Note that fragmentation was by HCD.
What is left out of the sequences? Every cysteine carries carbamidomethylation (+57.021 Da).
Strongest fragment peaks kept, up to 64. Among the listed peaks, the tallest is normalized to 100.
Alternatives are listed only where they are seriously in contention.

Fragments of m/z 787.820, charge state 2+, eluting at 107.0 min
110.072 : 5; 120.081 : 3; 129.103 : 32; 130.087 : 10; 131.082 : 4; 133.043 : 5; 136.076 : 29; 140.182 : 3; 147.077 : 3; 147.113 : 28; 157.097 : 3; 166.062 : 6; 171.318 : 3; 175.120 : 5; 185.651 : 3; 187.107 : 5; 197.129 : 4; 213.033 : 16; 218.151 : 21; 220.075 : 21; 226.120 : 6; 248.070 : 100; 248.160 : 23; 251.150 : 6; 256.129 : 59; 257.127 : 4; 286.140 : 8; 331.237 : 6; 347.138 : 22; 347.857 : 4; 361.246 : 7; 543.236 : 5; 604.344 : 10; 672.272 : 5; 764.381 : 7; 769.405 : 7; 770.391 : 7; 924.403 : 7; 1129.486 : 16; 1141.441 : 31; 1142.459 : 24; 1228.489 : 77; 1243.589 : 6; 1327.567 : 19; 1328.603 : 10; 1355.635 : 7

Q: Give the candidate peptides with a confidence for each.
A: SCVSGCCCGWLTK
Confidence: near certain, 99%

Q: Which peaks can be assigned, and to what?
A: y1-H2O = 129.103, y1-NH3 = 130.087, imm(C(cam)) = 133.043, y1 = 147.113, internal-VS = 187.107, a2 = 220.075, b2 = 248.070, y2 = 248.160, b3 = 347.138, y3 = 361.246, y5 = 604.344, y6 = 764.381, y7 = 924.403, y9 = 1141.441, y10 = 1228.489, y11 = 1327.567

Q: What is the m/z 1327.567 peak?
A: Peak at m/z 1327.567, assigned y11: the last 11 residues (VSGCCCGWLTK), charge 1+.